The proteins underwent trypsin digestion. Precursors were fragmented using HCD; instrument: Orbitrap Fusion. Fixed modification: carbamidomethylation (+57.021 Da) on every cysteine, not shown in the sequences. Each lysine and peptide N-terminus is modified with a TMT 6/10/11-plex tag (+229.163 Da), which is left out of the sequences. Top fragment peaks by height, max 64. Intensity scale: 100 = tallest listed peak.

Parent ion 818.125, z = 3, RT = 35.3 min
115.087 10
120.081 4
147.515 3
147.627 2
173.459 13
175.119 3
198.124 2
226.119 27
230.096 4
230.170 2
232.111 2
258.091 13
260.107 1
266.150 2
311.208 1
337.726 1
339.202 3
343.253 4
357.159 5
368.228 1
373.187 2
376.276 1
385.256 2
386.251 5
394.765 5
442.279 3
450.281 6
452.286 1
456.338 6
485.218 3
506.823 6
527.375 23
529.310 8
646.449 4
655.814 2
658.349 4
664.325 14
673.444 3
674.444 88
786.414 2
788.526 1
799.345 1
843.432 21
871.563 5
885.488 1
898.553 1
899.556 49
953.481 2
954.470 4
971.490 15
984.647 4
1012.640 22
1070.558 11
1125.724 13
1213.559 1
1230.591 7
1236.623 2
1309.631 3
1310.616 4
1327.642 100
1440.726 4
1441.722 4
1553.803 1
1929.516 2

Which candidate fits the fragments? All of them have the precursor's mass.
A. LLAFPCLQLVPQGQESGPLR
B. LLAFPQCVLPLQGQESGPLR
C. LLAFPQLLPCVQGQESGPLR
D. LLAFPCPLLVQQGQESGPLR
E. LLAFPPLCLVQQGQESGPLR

Select C (LLAFPQLLPCVQGQESGPLR).

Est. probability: 0.99
Annotated peaks: 120.081 (imm(F)), 175.119 (y1), 198.124 (internal-PQ-CO), 226.119 (internal-PQ), 230.096 (internal-PC-CO), 230.170 (tag ion), 232.111 (internal-CV-CO), 258.091 (internal-PC), 260.107 (internal-CV), 339.202 (internal-PQL), 343.253 (b1), 357.159 (internal-PCV), 368.228 (y3-NH3), 373.187 (internal-FPQ), 385.256 (y3), 442.279 (y4), 452.286 (internal-PQLL), 456.338 (b2), 485.218 (internal-PCVQ), 527.375 (b3), 529.310 (y5), 646.449 (a4), 655.814 (y12-NH3²⁺), 658.349 (y6), 664.325 (y12²⁺), 674.444 (b4), 786.414 (y7), 843.432 (y8), 871.563 (a6), 899.556 (b6), 953.481 (y9-H2O), 954.470 (y9-NH3), 971.490 (y9), 984.647 (a7), 1012.640 (b7), 1070.558 (y10), 1125.724 (b8), 1213.559 (y11-NH3), 1230.591 (y11), 1309.631 (y12-H2O), 1310.616 (y12-NH3), 1327.642 (y12), 1440.726 (y13), 1441.722 (y13 13C), 1553.803 (y14)